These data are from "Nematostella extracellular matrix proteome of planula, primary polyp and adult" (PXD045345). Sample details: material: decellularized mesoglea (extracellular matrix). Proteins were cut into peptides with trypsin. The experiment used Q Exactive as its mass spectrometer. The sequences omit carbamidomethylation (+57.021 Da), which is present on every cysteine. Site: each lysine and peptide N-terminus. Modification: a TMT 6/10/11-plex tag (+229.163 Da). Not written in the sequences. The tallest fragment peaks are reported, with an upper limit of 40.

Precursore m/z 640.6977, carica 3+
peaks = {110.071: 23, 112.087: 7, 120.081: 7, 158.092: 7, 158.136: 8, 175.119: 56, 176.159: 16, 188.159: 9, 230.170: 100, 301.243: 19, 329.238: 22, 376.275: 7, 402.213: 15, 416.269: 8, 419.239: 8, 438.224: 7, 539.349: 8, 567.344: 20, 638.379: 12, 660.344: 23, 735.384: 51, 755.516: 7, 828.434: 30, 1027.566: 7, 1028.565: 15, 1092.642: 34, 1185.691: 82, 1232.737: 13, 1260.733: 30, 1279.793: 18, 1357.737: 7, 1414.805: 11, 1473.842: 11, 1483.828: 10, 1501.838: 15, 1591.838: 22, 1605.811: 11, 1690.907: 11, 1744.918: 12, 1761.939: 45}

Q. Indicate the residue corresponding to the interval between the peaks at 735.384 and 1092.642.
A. For a gap of 357.258, the match is lysine (K) with a TMT 6/10/11-plex tag, with residue mass 357.258.

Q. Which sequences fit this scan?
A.
- VSFGDKPAPGSPFR (99%)

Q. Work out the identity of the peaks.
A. 112.087 Imm-R-NH3, 120.081 Imm-F, 158.092 y1-NH3, 175.119 y1, 230.170 cleaved tag, 301.243 a1, 329.238 b1, 402.213 y3-NH3, 416.269 b2, 419.239 y3, 660.344 y6, 735.384 b5, 828.434 y8, 1092.642 b6, 1185.691 y9, 1232.737 a8, 1260.733 b8, 1357.737 y11, 1414.805 b10, 1473.842 a11, 1483.828 b11-H2O, 1501.838 b11, 1591.838 y13

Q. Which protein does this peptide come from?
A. Calponin-homology (CH) domain-containing protein (NEMVEDRAFT_v1g239614, A7RNL3), residues 1461 to 1474.

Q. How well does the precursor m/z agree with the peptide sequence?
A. Compared with the calculated m/z (640.6963), the error amounts to +2.2 ppm.

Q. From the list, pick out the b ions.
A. b1, b2, b5, b6, b8, b10 and b11.